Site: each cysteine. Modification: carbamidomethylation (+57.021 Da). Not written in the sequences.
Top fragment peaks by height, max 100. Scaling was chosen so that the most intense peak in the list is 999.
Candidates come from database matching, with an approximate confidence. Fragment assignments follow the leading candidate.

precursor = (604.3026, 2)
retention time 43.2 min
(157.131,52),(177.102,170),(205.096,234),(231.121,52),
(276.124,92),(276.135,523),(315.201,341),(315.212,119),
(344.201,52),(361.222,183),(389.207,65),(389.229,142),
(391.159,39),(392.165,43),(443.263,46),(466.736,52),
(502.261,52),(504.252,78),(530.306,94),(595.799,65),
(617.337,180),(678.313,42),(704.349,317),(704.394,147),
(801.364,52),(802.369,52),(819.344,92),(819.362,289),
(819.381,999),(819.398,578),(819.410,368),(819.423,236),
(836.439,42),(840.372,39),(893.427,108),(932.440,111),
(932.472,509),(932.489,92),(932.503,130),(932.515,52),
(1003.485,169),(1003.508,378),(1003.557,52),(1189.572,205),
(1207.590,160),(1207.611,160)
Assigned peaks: 315.20: y3; 443.26: y4; 617.34: y6; 704.35: y7; 819.38: y8; 932.47: y9; 466.74: y9++; 1003.51: y10; 502.26: y10++; 205.10: b2; 276.14: b3; 504.25: b5; 678.31: b7; 801.36: y8-H2O; 802.37: y8-NH3; 177.10: a2; 595.80: parent-NH3++; 1207.59: parent
Suggested sequence: GFAIDSSSQPAK
P(correct): 99%
Chemical formula: C52H82N14O19
Calculated monoisotopic mass: 1206.5881 Da
Cleavages seen: 8 of 11
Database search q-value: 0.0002
Source protein: Vacuolar protein sorting-associated protein VTA1 (D915_008462, A0A4E0RIK4)
Protein positions: 42-53
Taxon: Fasciola hepatica
Observed mass: 1206.591 Da
Order not shown by the fragments: G1-F2, P10-K12

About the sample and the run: The sample comes from Fasciola hepatica. Sample conditions: material: extracellular vesicles from excretory-secretory products; time: adult stage, 5 h culture; extract: gravity flow dialysis isolation. The proteins underwent trypsin digestion.